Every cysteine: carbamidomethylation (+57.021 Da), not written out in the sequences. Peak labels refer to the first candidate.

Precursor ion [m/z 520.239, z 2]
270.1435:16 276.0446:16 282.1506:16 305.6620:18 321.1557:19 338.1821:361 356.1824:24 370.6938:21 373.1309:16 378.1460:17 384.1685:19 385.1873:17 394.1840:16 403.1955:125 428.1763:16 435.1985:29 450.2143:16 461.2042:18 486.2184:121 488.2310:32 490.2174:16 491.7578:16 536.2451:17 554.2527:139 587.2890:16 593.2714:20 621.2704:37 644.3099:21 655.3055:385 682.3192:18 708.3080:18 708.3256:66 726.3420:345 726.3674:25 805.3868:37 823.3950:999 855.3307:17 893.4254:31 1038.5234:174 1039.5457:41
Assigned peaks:
338.1821,y2 +YR
554.2527,y4 +TD
655.3055,y5 +T
726.3420,y6 +A
823.3950,y7 +P
486.2184,b5
321.1557,y2-NH3
435.1985,y3-H2O
536.2451,y4-H2O
708.3256,y6-H2O
805.3868,y7-H2O
403.1955,y7-H2O^2
461.2042,y8-NH3^2
270.1435,PAT internal
Proposed sequence: TDPATTDYR
Confidence in the match: very strong, 99%
Next best: none
Modifications: none; Monoisotopic mass: 1038.4618 Da; Bonds covered: 5 of 8; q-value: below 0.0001; Taxon: Caulobacter vibrioides; Order not shown by the fragments: T1-D2, T6-D7, Y8-R9

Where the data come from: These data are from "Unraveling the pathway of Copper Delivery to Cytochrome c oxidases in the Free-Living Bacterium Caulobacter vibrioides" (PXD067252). The sample was sourced from Caulobacter vibrioides NA1000. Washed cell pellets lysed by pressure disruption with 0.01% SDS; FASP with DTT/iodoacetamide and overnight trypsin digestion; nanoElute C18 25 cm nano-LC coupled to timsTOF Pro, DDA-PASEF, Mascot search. The sample: strain: NA1000; material: whole cells. The peptides result from digestion with trypsin. Source instrument: timsTOF Pro.